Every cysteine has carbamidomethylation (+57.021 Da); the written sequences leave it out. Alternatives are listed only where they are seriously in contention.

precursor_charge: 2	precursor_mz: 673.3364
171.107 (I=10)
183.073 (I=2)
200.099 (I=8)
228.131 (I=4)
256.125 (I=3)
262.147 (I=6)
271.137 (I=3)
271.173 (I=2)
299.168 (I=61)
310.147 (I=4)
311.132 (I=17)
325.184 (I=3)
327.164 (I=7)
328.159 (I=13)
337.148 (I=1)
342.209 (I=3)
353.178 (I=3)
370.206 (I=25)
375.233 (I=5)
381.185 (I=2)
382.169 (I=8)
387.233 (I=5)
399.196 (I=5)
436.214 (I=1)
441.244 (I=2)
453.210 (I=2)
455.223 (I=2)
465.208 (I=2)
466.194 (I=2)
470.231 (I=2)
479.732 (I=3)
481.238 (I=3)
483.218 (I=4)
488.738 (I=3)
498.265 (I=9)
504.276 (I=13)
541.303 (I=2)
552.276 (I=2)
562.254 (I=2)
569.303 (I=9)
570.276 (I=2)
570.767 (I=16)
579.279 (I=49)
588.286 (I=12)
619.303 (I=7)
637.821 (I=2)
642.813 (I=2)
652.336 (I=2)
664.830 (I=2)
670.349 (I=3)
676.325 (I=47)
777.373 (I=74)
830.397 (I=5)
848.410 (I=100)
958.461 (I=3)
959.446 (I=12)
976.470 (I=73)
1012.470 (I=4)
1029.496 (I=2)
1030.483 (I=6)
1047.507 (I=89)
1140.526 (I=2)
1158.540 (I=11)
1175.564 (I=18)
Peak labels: [(262.147, "y2 +SR"), (375.233, "y3 +L"), (504.276, "y4 +E"), (619.303, "y5 +D"), (676.325, "y6 +G"), (777.373, "y7 +T"), (848.410, "y8 +A"), (976.470, "y9 +Q"), (488.738, "y9^2+"), (1047.507, "y10 +A"), (1175.564, "y11 +Q"), (588.286, "y11^2+"), (637.821, "y12^2+ +V"), (299.168, "b3 +AVQ"), (370.206, "b4 +A"), (498.265, "b5 +Q"), (569.303, "b6 +A"), (670.349, "b7 +T"), (830.397, "y8-H2O"), (958.461, "y9-H2O"), (959.446, "y9-NH3"), (479.732, "y9-H2O^2+"), (1029.496, "y10-H2O"), (1030.483, "y10-NH3"), (1158.540, "y11-NH3"), (579.279, "y11-H2O^2+"), (353.178, "b4-NH3"), (481.238, "b5-NH3"), (552.276, "b6-NH3"), (652.336, "b7-H2O"), (271.173, "a3"), (664.830, "precursor-NH3^2+"), (271.137, "int(AQA)"), (328.159, "int(QAQ)"), (399.196, "int(QAQA)")]
Peptide candidates:
#1 AVQAQATGDELSR 0.99
Elemental formula: C54H92N18O22
Monoisotopic mass: 1344.6634 Da
Share of listed intensity explained: 85%
Bonds covered: 11 of 12
Protein: Internal virion protein (gp36, A9J7C3)
Protein positions: 200-212

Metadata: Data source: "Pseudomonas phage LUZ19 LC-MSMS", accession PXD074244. organism=Pseudomonas phage LUZ19. Enzyme used for proteolysis: trypsin. Instrument of acquisition: impact II.